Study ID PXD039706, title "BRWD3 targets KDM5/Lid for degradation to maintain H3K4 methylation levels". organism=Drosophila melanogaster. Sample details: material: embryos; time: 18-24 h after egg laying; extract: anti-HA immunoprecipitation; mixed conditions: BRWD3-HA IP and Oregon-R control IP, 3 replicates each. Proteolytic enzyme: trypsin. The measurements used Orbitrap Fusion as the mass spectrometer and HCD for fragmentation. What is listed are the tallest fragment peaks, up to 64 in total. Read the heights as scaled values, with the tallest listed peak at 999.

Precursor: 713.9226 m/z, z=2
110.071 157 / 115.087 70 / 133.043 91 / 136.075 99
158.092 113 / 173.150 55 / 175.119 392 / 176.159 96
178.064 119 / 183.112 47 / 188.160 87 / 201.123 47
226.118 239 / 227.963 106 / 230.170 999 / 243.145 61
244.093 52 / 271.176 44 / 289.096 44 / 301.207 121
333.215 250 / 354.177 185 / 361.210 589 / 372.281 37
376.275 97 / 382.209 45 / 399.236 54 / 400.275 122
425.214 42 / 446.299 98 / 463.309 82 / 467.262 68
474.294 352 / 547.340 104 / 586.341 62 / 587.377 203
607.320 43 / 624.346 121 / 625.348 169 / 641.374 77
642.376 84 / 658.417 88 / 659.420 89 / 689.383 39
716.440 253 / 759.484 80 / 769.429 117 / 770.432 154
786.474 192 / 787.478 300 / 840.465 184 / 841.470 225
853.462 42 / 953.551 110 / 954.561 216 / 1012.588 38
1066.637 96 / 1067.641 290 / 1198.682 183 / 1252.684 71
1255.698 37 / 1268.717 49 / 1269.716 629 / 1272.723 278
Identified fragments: y1 +R (175.119), y5 (641.374), y7 +GA (769.429), y8 +A (840.465), y9 +L (953.551), y10 +L (1066.637), b1 +[TMT6plex]-M (361.210), b2 +L (474.294), b3 +L (587.377), b4 +A (658.417), b6 +GA (786.474), y1-NH3 (158.092), y2-NH3 (271.176), y3-NH3 (399.236), y5-NH3 (624.346), a1 (333.215), a2 (446.299), internal GAP (226.118), internal PQQ (354.177), internal APQQ (425.214), internal PQQL (467.262), whole tag (230.170)
Possible sequences: {"[TMT6plex]-MLLAGAPQQLR": "99%"}
Modifications: a TMT 6/10/11-plex tag on the N-terminus
Theoretical neutral mass: 1425.8329 Da
Precursor error: -1.6 ppm
Bonds covered: 6 of 10
Species: Drosophila melanogaster
Measured neutral mass: 1425.831 Da